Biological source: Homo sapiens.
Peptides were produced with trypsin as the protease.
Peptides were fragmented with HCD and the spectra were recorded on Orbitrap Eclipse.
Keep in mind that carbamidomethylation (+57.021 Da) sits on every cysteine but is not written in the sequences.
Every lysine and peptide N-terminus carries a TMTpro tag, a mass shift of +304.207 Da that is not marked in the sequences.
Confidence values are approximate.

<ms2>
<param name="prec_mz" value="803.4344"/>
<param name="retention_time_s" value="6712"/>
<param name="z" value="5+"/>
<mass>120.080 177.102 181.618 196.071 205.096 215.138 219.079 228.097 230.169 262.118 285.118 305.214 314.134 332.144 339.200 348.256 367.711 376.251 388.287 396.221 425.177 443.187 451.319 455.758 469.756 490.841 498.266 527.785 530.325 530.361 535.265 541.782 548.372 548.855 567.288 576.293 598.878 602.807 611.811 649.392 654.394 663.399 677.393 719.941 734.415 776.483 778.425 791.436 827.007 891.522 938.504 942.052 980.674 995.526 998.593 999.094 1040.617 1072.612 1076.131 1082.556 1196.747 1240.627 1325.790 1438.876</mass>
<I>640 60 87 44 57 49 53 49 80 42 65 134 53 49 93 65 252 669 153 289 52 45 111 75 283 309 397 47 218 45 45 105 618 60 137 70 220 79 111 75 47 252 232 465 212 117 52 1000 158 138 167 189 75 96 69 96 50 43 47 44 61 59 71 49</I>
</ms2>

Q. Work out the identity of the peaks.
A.
451.319 y1 +K
548.372 y2 +P
980.674 y3 +K
490.841 y3 2+
1196.747 y5 +TD
598.878 y5 2+
1325.790 y6 +E
663.399 y6 2+
1438.876 y7 +I
719.941 y7 2+
776.483 y8 2+ +I
827.007 y9 2+ +T
891.522 y10 2+ +E
942.052 y11 2+ +T
998.593 y12 2+ +I
376.251 b1 +A
530.325 b3 +PG
677.393 b4 +F
734.415 b5 +G
791.436 b6 +G
938.504 b7 +F
995.526 b8 +G
1082.556 b9 +S
1240.627 b11 +SA
530.361 y2-H2O
654.394 y6-H2O 2+
348.256 a1
177.102 internal GF-CO
205.096 internal GF
215.138 internal IT
219.079 internal AM(+15.99)
262.118 internal GFG
314.134 internal TET-H2O
332.144 internal TET
778.425 internal ETDK
120.080 Imm-F
305.214 tag ion
999.094 y12 2+ isotope

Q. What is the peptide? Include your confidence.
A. APGFGGFGSSAVSGGSTAAM(+15.99)ITETIIETDKPK
Confidence: confident, 99%

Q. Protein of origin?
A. Coatomer subunit delta (ARCN1, P48444), residues 180 to 211.

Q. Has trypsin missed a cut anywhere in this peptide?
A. None present.

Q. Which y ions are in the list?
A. y1, y2, y3, y5, y6, y7, y8, y9, y10, y11 and y12.

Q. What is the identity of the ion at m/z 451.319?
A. At m/z 451.319 the ion is y1, which denotes the last residue (K), charge 1+.